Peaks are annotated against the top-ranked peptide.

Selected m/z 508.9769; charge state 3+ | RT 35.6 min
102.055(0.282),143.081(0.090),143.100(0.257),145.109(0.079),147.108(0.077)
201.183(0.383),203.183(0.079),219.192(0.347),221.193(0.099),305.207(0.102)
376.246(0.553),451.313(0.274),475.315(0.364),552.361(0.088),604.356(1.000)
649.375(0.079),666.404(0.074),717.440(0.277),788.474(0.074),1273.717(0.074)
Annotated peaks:
y1 451.313
y2 552.361
y3 666.404
b1 376.246
b2 475.315
b3 604.356
b4 717.440
b5 788.474
y3-NH3 649.375
int AA 143.081
immonium E 102.055
ID: [iTRAQ8plex]-AVELAANTK[iTRAQ8plex] (very strong)
Mods: an iTRAQ 8-plex tag on the N-terminus and an iTRAQ 8-plex tag on K9
Calculated monoisotopic mass: 1523.9133 Da
Residues the ladder does not order: none

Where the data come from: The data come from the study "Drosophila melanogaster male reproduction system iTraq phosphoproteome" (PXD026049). The biological material was derived from Drosophila melanogaster. Experimental condition: material: male reproductive system (testis, accessory gland, ejaculatory duct, ejaculatory bulb); extract: TiO2 phosphopeptide enrichment; mixed conditions: Wolbachia wMel-infected and uninfected males, 3 replicates each. Protein digestion was performed with trypsin. The spectra come from Q Exactive HF, and fragmentation was by HCD.